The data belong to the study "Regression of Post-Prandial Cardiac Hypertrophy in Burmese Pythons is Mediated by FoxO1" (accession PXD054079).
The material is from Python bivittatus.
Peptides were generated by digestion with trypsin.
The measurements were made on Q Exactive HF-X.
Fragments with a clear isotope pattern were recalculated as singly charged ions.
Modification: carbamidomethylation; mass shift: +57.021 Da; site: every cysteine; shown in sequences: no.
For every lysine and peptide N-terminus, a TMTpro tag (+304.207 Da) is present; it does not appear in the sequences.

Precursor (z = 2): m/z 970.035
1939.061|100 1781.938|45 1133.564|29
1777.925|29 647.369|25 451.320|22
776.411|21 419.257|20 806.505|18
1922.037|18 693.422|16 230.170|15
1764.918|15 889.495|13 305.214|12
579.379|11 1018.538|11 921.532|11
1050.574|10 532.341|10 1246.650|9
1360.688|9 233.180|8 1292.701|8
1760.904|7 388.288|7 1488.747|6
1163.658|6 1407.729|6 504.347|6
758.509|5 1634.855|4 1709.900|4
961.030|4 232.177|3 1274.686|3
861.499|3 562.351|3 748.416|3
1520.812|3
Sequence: NIN(+0.98)EIEDLNQK, probability 99%
PTMs: deamidation on N3 | Bonds covered: 10 of 10 | Taxon: Python bivittatus | Observed mass: 1938.055 Da | Order not fixed by the main ion series: none
Annotated peaks: 305.21 (intact tag), 419.26 (b1+), 451.32 (y1+), 504.35 (a2+), 532.34 (b2+), 562.35 (y2-NH3+), 579.38 (y2+), 647.37 (b3+), 693.42 (y3+), 748.42 (a4+), 776.41 (b4+), 806.51 (y4+), 861.50 (a5+), 889.50 (b5+), 921.53 (y5+), 961.03 (p-H2O++), 1018.54 (b6+), 1050.57 (y6+), 1133.56 (b7+), 1163.66 (y7+), 1246.65 (b8+), 1274.69 (y8-H2O+), 1292.70 (y8+), 1360.69 (b9+), 1407.73 (y9+), 1488.75 (b10+), 1520.81 (y10+), 1939.06 (p+)